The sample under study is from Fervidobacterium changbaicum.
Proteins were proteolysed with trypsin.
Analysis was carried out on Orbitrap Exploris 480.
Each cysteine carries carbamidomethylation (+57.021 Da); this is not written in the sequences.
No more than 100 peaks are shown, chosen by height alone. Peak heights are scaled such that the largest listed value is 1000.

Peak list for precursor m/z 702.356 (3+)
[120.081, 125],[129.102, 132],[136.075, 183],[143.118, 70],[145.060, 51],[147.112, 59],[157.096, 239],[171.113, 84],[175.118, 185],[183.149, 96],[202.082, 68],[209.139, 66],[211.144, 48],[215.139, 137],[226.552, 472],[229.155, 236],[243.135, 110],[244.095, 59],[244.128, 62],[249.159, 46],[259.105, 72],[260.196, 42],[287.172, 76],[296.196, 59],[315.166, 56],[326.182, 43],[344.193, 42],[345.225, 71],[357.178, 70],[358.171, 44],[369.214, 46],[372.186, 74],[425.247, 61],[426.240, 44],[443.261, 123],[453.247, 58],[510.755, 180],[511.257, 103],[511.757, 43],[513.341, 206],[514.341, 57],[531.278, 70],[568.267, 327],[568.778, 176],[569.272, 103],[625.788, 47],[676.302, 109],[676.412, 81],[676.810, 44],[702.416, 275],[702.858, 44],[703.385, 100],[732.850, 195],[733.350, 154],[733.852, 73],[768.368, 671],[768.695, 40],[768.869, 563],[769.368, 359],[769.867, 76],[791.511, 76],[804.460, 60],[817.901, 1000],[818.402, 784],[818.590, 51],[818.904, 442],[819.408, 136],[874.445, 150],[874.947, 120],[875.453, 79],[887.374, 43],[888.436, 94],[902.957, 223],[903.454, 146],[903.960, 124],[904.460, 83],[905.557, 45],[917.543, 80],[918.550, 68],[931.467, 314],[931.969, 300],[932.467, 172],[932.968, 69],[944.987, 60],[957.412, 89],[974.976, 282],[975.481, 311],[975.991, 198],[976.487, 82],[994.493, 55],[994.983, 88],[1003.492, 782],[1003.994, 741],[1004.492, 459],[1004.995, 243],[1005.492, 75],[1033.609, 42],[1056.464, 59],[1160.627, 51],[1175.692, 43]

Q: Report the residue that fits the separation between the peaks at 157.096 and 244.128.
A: Between the peaks lies a gap of 87.032, matching serine (S), for which the residue mass is 87.032.

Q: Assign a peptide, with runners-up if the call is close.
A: VGSGGIVAITDDRCMVEVAR (0.99)

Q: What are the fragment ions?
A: y1 at 175.118, y3 at 345.225, y5^2 at 287.172, y8^2 at 510.755, y9^2 at 568.267, y10^2 at 625.788, y11^2 at 676.302, y12^2 at 732.850, y13^2 at 768.368, y14^2 at 817.901, y15^2 at 874.445, y16^2 at 902.957, y17^2 at 931.467, y18^2 at 974.976, y19^2 at 1003.492, b2 at 157.096, b3 at 244.128, b5 at 358.171, y19-18^2 at 994.493, y19-17^2 at 994.983, b6-18 at 453.247, a2 at 129.102, GI-28 internal at 143.118, GS internal at 145.060, GI internal at 171.113, GSG internal at 202.082, IT internal at 215.139, GSGG internal at 259.105, SGGI internal at 315.166, y8^2 13C at 511.257, y8^2 13C2 at 511.757, y11^2 13C at 676.810, y12^2 13C at 733.350, y12^2 13C2 at 733.852, y13^2 13C at 768.869, y13^2 13C2 at 769.368, y13^2 13C3 at 769.867, y14^2 13C at 818.402, y14^2 13C2 at 818.904, y14^2 13C3 at 819.408, y15^2 13C at 874.947, y15^2 13C2 at 875.453, y16^2 13C at 903.454, y16^2 13C2 at 903.960, y16^2 13C3 at 904.460, y17^2 13C at 931.969, y17^2 13C2 at 932.467, y17^2 13C3 at 932.968, y18^2 13C at 975.481, y18^2 13C2 at 975.991, y18^2 13C3 at 976.487, y19^2 13C at 1003.994, y19^2 13C2 at 1004.492, y19^2 13C3 at 1004.995

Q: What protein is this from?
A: 4Fe-4S dicluster domain-containing protein (CBS1_01715, A0ABX5QUE9), residues 452 to 471.

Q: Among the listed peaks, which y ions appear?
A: y1, y3, y5, y8, y9, y10, y11, y12, y13, y14, y15, y16, y17, y18 and y19.

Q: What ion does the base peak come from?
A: m/z 817.901 is due to y14^2, that is, the last 14 residues (VAITDDRCMVEVAR), charge 2+.

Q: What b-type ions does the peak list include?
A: b2, b3 and b5.